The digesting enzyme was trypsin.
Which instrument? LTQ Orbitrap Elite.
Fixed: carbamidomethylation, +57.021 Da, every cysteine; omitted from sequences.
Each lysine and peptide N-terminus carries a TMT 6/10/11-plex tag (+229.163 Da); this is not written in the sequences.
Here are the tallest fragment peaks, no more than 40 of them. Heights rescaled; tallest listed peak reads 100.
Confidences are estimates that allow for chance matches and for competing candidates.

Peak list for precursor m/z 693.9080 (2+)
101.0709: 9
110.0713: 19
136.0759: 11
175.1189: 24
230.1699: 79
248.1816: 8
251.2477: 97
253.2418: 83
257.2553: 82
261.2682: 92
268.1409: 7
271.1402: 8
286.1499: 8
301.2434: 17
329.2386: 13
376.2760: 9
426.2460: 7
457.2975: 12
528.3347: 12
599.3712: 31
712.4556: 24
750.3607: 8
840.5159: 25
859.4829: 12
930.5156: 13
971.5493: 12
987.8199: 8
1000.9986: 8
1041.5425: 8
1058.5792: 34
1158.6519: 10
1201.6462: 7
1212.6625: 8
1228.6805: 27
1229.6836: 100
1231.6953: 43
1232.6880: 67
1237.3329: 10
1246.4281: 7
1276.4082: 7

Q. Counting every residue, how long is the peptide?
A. 10 residues in total.

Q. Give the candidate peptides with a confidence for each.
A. VQAAIQMIQR (confident, 99%)

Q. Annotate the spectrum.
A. tag ion 230.17; y9 1058.58; b4 599.37; b6 840.52; y1 175.12; b5 712.46; a1 301.24; y8 930.52; b1 329.24; b3 528.33; b2 457.30; y7 859.48; b7 971.55; imm. Q 101.07; y9-NH3 1041.54; int(QAA) 271.14; y2-NH3 286.15

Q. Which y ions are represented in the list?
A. y1, y7, y8 and y9.

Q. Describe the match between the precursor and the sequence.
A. With a calculated m/z of 693.9081, the error comes to -0.1 ppm.

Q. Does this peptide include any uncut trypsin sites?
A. The peptide contains none.

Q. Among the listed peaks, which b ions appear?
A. b1, b2, b3, b4, b5, b6 and b7.